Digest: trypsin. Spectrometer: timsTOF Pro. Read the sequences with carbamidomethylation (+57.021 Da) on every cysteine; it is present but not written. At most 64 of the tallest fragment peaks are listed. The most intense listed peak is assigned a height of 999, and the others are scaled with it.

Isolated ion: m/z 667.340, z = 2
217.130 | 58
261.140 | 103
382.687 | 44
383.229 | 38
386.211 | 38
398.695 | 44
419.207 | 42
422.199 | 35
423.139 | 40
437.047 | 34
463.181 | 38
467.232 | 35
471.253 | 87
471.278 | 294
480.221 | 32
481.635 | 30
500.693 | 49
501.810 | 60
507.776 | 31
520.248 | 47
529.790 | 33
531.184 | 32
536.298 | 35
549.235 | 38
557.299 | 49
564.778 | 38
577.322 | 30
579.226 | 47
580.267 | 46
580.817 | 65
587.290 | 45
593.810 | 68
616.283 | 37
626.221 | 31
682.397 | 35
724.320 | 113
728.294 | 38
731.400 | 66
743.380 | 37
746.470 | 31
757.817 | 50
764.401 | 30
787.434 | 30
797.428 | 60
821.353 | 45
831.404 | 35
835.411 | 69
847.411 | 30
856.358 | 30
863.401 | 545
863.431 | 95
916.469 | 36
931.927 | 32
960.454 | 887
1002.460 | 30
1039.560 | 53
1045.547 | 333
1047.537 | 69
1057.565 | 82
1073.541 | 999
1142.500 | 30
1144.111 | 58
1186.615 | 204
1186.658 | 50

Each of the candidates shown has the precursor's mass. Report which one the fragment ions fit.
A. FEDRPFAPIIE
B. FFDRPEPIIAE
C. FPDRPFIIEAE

FEDRPFAPIIE, option A.

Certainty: very likely
Peak annotations: y2 = 261.140, y4 = 471.278, y9 = 1057.565, b7 = 863.401, b8 = 960.454, b9 = 1073.541, b10 = 1186.615, b10^2+ = 593.810, y9-H2O = 1039.560, a9 = 1045.547